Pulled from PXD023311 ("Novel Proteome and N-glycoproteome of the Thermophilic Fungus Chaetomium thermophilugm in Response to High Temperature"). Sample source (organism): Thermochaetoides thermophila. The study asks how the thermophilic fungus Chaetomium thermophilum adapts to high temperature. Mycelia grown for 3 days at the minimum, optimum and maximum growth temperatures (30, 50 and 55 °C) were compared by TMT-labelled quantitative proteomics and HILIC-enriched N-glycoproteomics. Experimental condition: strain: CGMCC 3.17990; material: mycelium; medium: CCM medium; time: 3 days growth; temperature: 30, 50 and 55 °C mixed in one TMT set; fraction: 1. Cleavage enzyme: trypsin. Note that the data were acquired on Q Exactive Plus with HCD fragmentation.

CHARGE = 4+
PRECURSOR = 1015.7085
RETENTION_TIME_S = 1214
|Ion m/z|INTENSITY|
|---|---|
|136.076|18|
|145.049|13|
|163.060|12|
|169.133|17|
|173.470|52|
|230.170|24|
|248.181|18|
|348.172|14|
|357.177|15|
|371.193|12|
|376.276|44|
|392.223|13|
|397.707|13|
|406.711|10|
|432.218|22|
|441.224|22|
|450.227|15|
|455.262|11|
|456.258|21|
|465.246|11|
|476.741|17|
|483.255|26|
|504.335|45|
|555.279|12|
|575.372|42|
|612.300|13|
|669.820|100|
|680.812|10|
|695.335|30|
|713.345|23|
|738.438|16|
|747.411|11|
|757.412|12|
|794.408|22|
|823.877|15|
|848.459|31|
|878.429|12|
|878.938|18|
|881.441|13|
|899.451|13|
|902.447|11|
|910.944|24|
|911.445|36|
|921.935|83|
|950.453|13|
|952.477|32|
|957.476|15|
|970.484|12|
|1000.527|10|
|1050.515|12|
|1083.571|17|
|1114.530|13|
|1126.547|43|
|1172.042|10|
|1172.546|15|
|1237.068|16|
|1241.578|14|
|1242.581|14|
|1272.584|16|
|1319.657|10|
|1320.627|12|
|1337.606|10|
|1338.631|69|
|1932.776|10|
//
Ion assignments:
911.445 b9-H2O
695.335 y13 2+
230.170 tag ion
432.218 y8 2+
878.938 y17 2+ isotope
1272.584 y25 2+
1237.068 y24 2+
957.476 y19 2+
1172.546 y23 2+
950.453 y9
1050.515 y21 2+
757.412 b7
878.429 y17 2+
Best hit: [+229.1629]-ASGPSGAGDDEAAAEAEDEAN[+0.9840]SAPTAPRPADSGSQSVETR with an M+1 precursor, low, 55% or another sequence or form, low, 45%
Precursor neutral mass: 4058.805 Da (M+1 peak)